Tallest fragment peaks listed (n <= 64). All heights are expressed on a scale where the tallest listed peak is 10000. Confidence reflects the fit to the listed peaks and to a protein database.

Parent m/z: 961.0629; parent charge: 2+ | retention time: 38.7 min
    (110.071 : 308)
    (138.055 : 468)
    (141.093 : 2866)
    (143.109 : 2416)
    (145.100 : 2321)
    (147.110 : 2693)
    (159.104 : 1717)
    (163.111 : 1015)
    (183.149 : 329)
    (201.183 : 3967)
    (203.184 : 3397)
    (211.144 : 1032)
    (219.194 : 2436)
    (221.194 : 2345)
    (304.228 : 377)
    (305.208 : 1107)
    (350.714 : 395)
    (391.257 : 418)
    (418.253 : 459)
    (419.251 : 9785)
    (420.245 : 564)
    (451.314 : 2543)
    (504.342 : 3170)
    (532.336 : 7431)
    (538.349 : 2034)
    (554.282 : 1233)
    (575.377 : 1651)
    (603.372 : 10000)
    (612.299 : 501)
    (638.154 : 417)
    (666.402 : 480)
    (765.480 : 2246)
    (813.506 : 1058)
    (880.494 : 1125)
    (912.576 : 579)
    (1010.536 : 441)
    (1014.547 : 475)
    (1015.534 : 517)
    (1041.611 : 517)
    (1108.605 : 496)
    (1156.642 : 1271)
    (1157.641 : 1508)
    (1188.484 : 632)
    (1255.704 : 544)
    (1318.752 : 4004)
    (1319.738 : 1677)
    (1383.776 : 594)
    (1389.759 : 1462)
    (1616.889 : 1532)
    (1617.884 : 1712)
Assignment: (+304.21)-NLAPLVEDVQSK(+304.21) (confidence 99%)
Modifications: an iTRAQ 8-plex tag on the N-terminus and an iTRAQ 8-plex tag on K12 | Bond coverage: 10 of 11 | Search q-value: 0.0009 | Neutral mass: 1920.111 Da | Stretches of unproven order: P4-L5
Fragment assignments: 183.149 = internal-PL-CO | 211.144 = internal-PL | 305.208 = whole tag | 391.257 = a1 | 419.251 = b1 | 451.314 = y1 | 504.342 = a2 | 532.336 = b2 | 538.349 = y2 | 575.377 = a3 | 603.372 = b3 | 666.402 = y3 | 765.480 = y4 | 813.506 = b5 | 880.494 = y5 | 912.576 = b6 | 1041.611 = b7 | 1108.605 = y7 | 1156.642 = b8 | 1157.641 = b8+i | 1255.704 = b9 | 1318.752 = y9 | 1383.776 = b10 | 1389.759 = y10

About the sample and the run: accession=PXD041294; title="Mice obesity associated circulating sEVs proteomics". Sample conditions: organism: Mus musculus; strain: C57BL/6; material: circulating small extracellular vesicles from blood; extract: ultracentrifugation-purified small extracellular vesicles, tryptic peptides; diet: control diet and high fat diet samples mixed (iTRAQ). The peptides come from proteins digested with trypsin. Recorded on Q Exactive.